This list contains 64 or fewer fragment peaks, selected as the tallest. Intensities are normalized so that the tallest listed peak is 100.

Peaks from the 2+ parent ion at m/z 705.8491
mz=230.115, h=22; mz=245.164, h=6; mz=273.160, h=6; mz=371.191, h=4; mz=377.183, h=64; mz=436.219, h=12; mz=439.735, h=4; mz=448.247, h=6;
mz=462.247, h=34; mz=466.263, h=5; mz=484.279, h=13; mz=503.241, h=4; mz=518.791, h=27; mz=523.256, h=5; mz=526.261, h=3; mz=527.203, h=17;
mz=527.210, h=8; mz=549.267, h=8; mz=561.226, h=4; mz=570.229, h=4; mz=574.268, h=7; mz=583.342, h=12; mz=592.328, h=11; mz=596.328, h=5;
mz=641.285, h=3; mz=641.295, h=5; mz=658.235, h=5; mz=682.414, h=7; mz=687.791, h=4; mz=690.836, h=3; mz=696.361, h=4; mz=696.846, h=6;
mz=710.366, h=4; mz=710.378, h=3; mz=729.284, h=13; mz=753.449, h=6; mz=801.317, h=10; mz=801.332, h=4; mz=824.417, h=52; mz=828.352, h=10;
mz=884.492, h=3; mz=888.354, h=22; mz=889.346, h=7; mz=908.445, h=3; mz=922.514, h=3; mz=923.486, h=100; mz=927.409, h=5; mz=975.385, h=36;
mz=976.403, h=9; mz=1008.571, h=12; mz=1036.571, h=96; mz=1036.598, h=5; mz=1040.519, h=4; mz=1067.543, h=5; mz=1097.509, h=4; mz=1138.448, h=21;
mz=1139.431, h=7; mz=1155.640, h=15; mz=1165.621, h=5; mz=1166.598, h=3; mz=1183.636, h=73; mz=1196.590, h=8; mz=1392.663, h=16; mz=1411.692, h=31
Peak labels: {"273.160": "y3-H2O", "371.191": "b4", "466.263": "b5-H2O", "484.279": "b5", "527.203": "y5", "549.267": "y11(2+)", "583.342": "b6", "658.235": "y6", "682.414": "b7", "696.846": "parent-H2O(2+)", "729.284": "y7", "753.449": "b8", "828.352": "y8", "884.492": "b9", "927.409": "y9", "1040.519": "y10", "1097.509": "y11", "1196.590": "y12"}
Candidate sequences:
  DVVGLVVAMPDGSK with an aluminium ion in place of three protons (+23.958 Da); the site is not settled (prob. 0.40)
Neutral mass: 1409.684 Da

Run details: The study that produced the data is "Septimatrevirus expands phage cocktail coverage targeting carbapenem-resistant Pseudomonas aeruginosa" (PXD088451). Proteins were proteolysed with trypsin. Measured on timsTOF HT.